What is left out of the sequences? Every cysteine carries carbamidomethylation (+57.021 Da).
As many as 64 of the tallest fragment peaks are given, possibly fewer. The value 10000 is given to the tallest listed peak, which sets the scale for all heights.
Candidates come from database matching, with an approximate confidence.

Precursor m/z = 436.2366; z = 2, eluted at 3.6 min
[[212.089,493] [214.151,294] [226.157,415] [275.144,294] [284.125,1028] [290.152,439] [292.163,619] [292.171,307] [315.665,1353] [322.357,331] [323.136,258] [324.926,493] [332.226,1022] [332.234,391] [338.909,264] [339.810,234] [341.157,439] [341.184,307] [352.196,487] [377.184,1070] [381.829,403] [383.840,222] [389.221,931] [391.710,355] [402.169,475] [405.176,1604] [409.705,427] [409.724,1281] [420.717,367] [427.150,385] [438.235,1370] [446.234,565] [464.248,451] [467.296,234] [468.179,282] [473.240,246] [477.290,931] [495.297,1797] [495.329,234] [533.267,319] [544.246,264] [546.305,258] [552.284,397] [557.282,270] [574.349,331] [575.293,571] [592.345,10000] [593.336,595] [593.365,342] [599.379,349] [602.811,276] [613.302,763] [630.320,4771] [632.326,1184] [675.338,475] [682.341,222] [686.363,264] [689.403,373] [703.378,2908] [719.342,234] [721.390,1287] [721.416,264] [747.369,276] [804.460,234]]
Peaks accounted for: y_3+ +DDR (405.176), y_4+ +K (533.267), y_5+ +P (630.320), y_5++ (315.665), b_4+ (467.296), y_5-NH3+ (613.302), a_2+ (214.151)
Putative peptide: QLPKDDR, probability 0.85
Modifications: none
Molecular formula: C36H62N12O13
Monoisotopic mass: 870.4559 Da
Share of listed intensity explained: 19%
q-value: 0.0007
Protein: Histidinol dehydrogenase (hisD, Q57F99)
Organism: Brucella abortus
Neutral mass: 870.459 Da

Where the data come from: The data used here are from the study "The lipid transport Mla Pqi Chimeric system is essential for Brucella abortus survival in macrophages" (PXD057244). Derived from Brucella abortus. Recorded for this sample: material: cell lysate; extract: Strep-tag affinity pull-down of MpcA (MagStrep XT beads). The sample was digested using trypsin. Data were collected on timsTOF Pro.